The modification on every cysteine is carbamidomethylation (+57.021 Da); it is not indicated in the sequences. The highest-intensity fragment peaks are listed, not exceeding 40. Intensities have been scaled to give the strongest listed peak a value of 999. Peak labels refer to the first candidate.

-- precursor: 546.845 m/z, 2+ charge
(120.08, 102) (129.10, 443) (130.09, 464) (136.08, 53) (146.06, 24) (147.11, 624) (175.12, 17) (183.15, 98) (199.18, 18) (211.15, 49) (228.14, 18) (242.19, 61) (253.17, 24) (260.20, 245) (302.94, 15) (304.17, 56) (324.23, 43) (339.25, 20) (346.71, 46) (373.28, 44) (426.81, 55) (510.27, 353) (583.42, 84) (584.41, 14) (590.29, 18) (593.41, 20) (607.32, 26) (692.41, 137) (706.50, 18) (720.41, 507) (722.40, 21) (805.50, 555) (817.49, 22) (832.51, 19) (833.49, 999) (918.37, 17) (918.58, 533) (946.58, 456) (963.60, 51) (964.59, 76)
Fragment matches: y1 +K (147.11) | y2 +L (260.20) | y3 +L (373.28) | y5 +PL (583.42) | y7 2+ +LR (426.81) | b4 (510.27) | b5 +P (607.32) | b5 2+ (304.17) | b6 +L (720.41) | b7 +L (833.49) | b8 +L (946.58) | y1-H2O (129.10) | y1-NH3 (130.09) | y2-H2O (242.19) | b5-NH3 (590.29) | a6 (692.41) | a7 (805.50) | a8 (918.58) | int(PL-CO) (183.15) | int(PL) (211.15) | int(PLL) (324.23)
Shortlist:
- [-17.0265]-QELRPLLLK	confident
Modifications: cyclisation to pyroglutamate on the N-terminus | Matched intensity: 91% | Bonds covered: 6 of 8 | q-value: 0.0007

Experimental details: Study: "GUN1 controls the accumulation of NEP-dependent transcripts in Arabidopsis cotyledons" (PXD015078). This sample is of Arabidopsis thaliana origin. Experimental condition: strain: Col-0; genotype: wild type; material: seedlings (cotyledons); treatment: lincomycin; time: 6 days after sowing; extract: soluble protein fraction. Enzyme: trypsin. Tandem mass spectra were obtained on Q Exactive.